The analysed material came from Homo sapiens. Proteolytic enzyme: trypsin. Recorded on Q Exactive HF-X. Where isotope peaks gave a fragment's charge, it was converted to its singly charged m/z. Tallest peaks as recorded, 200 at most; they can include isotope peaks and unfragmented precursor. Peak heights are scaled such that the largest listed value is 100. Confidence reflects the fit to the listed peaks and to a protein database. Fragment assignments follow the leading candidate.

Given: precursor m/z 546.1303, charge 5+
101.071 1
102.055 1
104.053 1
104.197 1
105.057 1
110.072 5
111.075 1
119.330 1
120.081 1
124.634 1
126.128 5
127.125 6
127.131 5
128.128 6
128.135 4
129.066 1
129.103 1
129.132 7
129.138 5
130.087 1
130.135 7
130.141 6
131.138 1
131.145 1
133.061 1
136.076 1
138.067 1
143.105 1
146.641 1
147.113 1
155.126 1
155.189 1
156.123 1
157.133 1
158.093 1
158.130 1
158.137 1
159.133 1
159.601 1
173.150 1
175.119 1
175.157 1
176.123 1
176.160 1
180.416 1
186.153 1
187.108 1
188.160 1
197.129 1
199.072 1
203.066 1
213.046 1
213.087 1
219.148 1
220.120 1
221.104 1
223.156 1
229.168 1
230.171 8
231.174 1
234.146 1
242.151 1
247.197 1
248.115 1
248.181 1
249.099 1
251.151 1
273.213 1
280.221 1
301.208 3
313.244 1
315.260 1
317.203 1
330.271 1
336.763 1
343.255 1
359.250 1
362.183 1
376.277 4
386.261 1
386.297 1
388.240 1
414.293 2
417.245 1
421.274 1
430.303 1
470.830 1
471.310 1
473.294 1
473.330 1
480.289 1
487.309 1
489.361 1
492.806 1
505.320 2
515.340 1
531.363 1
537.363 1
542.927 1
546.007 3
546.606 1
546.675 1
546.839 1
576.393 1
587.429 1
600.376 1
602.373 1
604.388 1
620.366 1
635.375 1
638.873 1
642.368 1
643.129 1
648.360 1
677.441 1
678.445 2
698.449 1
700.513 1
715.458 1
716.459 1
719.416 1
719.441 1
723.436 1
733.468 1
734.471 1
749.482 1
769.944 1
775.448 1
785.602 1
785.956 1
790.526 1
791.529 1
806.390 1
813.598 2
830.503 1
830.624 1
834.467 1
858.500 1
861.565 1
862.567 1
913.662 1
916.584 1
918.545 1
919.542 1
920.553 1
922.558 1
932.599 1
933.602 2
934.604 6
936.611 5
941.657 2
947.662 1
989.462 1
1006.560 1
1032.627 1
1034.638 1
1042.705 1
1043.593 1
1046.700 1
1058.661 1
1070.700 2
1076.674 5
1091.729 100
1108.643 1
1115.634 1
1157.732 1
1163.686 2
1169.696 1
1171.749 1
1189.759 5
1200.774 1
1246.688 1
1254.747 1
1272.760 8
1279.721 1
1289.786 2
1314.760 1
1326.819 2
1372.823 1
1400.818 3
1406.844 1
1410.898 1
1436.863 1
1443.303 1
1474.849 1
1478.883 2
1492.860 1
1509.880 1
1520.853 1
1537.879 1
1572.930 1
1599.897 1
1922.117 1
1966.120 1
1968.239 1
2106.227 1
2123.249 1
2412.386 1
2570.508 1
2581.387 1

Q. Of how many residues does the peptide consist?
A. 15 amino acid residues.

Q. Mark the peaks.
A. 376.277 y1 +K(+229.16), 505.320 y2 +E, 604.388 y3 +V, 719.416 y4 +D, 1076.674 y5 +K(+229.16), 1189.759 y6 +L, 1326.819 y7 +H, 587.429 b1 +(+229.16)-K(+229.16), 700.513 b2 +L, 813.598 b3 +I, 941.657 b4 +Q, 1070.700 b5 +E, 1157.732 b6 +S, 1272.760 b7 +D, 1400.818 b8 +Q, 1537.879 b9 +H, 2123.249 b12 +LK(+229.16)D, 359.250 y1-NH3, 487.309 y2-H2O, 1058.661 y5-H2O, 1171.749 y6-H2O, 1436.863 y8-H2O, 1254.747 b7-H2O, 1520.853 b9-NH3, 2106.227 b12-NH3, 785.602 a3, 913.662 a4, 1042.705 a5, 1372.823 a8, 1509.880 a9, 723.436 internal HLK(+229.16)D, 101.071 immonium Q, 102.055 immonium E, 110.072 immonium H, 230.171 intact tag, 126.128 tag reporter, 127.125 tag reporter, 127.131 tag reporter, 128.128 tag reporter, 128.135 tag reporter, 129.132 tag reporter, 129.138 tag reporter, 130.135 tag reporter, 130.141 tag reporter, 131.138 tag reporter, 131.145 tag reporter, 111.075 immonium H 13C, 231.174 intact tag 13C

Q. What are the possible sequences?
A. (+229.16)-K(+229.16)LIQESDQHLK(+229.16)DVEK(+229.16), probability 0.99

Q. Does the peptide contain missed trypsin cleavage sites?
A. Number missed: 2, directly after K1 and K11.

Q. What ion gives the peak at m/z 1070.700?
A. Ion b5 is the peak at m/z 1070.700: the first 5 residues (KLIQE), charge 1+.